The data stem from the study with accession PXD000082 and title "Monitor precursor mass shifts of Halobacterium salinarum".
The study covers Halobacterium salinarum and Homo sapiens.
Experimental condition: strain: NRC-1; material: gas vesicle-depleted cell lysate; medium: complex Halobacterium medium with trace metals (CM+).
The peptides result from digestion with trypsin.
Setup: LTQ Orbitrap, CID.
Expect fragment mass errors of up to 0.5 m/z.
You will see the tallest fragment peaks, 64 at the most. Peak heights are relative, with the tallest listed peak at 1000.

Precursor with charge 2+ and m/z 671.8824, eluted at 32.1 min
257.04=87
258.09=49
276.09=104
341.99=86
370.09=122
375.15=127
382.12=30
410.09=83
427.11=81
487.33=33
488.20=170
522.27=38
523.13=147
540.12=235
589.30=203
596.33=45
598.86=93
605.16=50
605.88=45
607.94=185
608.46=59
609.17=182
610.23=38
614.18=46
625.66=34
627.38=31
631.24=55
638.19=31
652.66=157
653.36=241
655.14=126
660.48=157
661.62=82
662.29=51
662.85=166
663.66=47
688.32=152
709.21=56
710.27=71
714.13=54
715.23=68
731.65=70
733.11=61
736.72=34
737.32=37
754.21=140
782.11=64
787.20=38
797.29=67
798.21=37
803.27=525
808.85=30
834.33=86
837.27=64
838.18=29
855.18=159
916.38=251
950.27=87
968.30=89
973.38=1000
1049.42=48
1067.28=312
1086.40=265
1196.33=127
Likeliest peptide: AGQLGLDVTLVEK - 99%
Mods: none
Elemental formula: C59H103N15O20
Share of listed intensity explained: 68%
Bond coverage: 10 of 12
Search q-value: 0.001
Protein: Dihydrolipoyl dehydrogenase (lpdA, Q9HN74)
Residues: 28-40
Organism: Halobacterium salinarum
Precursor neutral mass: 1341.750 Da
Stretches of unproven order: A1-G2, E12-K13
Peak assignments:
* 276.09 = y2
* 375.15 = y3
* 488.20 = y4
* 589.30 = y5
* 688.32 = y6
* 803.27 = y7
* 916.38 = y8
* 973.38 = y9
* 487.33 = y9++
* 1086.40 = y10
* 607.94 = y11++
* 257.04 = b3
* 370.09 = b4
* 427.11 = b5
* 540.12 = b6
* 655.14 = b7
* 754.21 = b8
* 855.18 = b9
* 968.30 = b10
* 1067.28 = b11
* 410.09 = b5-NH3
* 522.27 = b6-H2O
* 523.13 = b6-NH3
* 638.19 = b7-NH3
* 737.32 = b8-NH3
* 837.27 = b9-H2O
* 950.27 = b10-H2O
* 1049.42 = b11-H2O
* 341.99 = a4
* 662.85 = prec-H2O++